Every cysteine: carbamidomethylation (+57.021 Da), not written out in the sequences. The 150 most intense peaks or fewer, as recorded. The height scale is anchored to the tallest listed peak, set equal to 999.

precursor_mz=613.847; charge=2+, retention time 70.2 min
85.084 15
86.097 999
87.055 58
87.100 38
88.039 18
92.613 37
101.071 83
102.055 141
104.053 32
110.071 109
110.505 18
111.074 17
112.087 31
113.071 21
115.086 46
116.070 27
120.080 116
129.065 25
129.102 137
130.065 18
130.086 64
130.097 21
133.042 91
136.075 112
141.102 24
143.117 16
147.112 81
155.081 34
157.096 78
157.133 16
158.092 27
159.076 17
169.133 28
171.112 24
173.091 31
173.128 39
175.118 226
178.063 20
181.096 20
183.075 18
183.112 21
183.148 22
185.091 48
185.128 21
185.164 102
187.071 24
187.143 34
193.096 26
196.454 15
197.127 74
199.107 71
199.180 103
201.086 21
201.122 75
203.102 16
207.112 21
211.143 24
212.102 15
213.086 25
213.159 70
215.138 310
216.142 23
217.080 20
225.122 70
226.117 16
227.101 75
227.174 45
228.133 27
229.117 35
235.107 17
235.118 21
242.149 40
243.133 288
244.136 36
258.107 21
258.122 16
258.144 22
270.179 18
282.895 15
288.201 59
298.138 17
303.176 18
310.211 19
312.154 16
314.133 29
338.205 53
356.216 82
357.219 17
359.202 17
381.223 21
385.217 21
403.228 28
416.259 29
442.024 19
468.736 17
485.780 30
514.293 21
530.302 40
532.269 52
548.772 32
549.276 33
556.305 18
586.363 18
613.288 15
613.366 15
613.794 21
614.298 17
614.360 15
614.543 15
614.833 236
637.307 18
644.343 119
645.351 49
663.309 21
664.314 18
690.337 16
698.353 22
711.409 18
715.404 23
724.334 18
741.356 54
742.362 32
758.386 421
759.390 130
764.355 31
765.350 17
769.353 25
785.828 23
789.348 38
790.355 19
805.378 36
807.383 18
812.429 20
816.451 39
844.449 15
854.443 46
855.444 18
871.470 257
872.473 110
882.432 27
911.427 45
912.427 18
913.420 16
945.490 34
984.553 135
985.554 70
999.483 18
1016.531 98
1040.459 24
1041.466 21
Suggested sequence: ELLLNNNQLR, 99%
Modified residues: none
Chemical formula: C52H91N17O17
Calculated monoisotopic mass: 1225.6779 Da
Share of listed intensity explained: 52%
Bond coverage: 8 of 9
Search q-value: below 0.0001
Protein: poly(A)-specific ribonuclease (CNOT6, A0A671WRX2)
Protein positions: 101-110
Protein's organism: Sparus aurata
Measured neutral mass: 1225.679 Da
Order not fixed by the main ion series: E1-L2
Peak identities: 86.097 Imm-L/I, 87.055 Imm-N, 87.100 Imm-L/I M+1, 101.071 Imm-Q, 102.055 a1, 112.087 Imm-R-NH3, 158.092 y1-NH3, 175.118 y1, 199.180 internal LL-CO, 215.138 a2, 216.142 a2 M+1, 225.122 b2-H2O, 227.174 internal LL, 228.133 internal LN, 242.149 internal QL, 243.133 b2, 244.136 b2 M+1, 288.201 y2, 338.205 b3-H2O, 356.216 b3, 357.219 b3 M+1, 416.259 y3, 530.302 y4, 644.343 y5, 645.351 y5 M+1, 741.356 y6-NH3, 742.362 y6-NH3 M+1, 758.386 y6, 759.390 y6 M+1, 854.443 y7-NH3, 855.444 y7-NH3 M+1, 871.470 y7, 872.473 y7 M+1, 984.553 y8, 985.554 y8 M+1

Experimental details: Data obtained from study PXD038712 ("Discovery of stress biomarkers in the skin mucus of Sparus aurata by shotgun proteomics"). Species of origin: Sparus aurata. Experimental condition: material: skin mucus; treatment: repeated net-handling. The digesting enzyme was trypsin. Instrument = Q Exactive.